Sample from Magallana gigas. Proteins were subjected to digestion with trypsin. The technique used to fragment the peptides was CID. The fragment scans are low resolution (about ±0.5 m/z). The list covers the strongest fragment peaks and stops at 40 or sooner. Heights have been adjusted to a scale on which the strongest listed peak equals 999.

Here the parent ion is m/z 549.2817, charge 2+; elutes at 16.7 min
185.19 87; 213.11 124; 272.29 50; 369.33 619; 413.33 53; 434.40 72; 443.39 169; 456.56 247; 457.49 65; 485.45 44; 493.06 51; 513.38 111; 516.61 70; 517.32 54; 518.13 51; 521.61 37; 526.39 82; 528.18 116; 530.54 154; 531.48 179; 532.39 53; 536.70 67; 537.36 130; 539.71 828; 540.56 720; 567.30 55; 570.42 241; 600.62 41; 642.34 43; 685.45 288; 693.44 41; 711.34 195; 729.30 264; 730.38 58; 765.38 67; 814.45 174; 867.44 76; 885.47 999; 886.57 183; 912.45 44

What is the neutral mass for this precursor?
A neutral mass of 1096.549 Da follows from (m/z − 1.00728) × 2.

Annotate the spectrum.
272.29 = y2 +PR; 369.33 = y3 +P; 513.38 = y5 +GS; 570.42 = y6 +G; 685.45 = y7 +D; 814.45 = y8 +E; 885.47 = y9 +A; 443.39 = y9^2+; 493.06 = y10^2+ +V; 213.11 = b2 +IV; 413.33 = b4 +AE; 642.34 = b7 +DGG; 729.30 = b8 +S; 867.44 = y9-H2O; 434.40 = y9-H2O^2+; 567.30 = b6-H2O; 711.34 = b8-H2O; 185.19 = a2; 730.38 = b8 M+1; 886.57 = y9 M+1

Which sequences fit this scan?
IVAEDGGSPPR
ID confidence: 99%

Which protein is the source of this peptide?
Protocadherin Fat 4 (CGI_10011029, K1QB61), residues 816 to 826; number of other genes with the same peptide: 4.

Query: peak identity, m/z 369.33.
The peak at m/z 369.33 belongs to y3, i.e. the last 3 residues (PPR), charge 1+.

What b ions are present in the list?
b2, b4, b7 and b8.